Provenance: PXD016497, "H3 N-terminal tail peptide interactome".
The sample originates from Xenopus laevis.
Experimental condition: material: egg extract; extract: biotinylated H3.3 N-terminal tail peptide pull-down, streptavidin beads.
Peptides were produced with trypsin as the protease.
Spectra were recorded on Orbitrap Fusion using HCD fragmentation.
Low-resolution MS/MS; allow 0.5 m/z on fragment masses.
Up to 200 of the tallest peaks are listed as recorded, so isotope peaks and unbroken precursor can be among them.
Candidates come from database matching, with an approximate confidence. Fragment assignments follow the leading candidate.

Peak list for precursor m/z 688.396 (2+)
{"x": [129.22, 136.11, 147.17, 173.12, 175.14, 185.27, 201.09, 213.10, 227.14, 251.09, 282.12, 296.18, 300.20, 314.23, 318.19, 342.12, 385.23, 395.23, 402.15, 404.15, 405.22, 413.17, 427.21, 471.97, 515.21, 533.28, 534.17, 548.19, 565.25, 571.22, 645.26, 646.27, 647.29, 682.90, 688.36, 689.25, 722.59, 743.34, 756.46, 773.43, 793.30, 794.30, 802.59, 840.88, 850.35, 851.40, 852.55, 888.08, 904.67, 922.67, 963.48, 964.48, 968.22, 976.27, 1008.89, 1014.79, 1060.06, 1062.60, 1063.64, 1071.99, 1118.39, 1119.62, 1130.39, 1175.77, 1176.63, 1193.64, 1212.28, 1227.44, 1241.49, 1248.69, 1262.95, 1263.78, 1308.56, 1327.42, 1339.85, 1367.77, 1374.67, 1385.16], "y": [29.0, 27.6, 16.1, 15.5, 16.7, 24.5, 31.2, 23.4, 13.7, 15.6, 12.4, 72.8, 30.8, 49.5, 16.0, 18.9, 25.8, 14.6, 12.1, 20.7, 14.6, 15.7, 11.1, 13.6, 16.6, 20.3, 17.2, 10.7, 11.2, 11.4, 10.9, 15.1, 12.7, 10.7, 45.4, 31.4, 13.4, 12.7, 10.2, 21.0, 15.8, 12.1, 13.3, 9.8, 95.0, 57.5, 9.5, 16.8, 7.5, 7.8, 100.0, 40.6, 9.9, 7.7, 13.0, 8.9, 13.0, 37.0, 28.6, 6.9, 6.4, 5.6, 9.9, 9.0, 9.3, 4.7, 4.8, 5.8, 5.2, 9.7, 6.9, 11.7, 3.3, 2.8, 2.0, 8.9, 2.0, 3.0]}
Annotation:
mz,ion
147.17,y1
404.15,y4
533.28,y5
646.27,y6
793.30,y7
850.35,y8
963.48,y9
1062.60,y10
1175.77,y11
201.09,b2
314.23,b3
413.17,b4
515.21,y5-18
296.18,b3-18
395.23,b4-18
565.25,b6-18
173.12,a2
385.23,a4
851.40,y8 isotope
964.48,y9 isotope
1063.64,y10 isotope
Putative IDs: {"LSLVLGFLEADAK": "near certain"}
Modifications: none
Share of listed intensity explained: 49%
Bonds covered: 9 of 12
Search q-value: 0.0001